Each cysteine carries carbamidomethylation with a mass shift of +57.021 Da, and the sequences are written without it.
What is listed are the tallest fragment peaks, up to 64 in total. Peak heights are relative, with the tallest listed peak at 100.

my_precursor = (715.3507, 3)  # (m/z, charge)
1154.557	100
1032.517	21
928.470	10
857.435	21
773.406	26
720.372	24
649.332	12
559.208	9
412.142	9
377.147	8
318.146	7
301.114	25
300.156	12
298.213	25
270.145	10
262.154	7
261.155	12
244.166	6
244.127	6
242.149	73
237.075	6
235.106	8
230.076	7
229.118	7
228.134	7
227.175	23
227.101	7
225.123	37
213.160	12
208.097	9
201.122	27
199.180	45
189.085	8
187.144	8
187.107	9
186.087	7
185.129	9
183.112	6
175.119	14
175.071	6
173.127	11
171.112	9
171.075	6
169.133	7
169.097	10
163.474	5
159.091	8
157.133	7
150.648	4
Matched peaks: 649.332 is y6, 720.372 is y7 +A, 857.435 is y8 +H, 928.470 is y9 +A, 1154.557 is y11 +PE, 242.149 is b2 +LQ, 225.123 is b2-NH3, 301.114 is internal-AND, 377.147 is internal-NDF
Likeliest peptide: LQANDFSTLPEAHACTAGLK
How sure: 90%
Chemical formula: C92H146N26O31S
Theoretical neutral mass: 2143.0368 Da
Error: -3.0 ppm
Bond coverage: 6 of 19
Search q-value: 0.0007
Precursor neutral mass: 2143.030 Da

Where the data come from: Taxonomy: Glycine max. Conditions of this sample: material: leaf; setting: growth chamber, vermiculite; time: 28 days after planting. The digesting enzyme was trypsin. Data acquired on Q Exactive HF.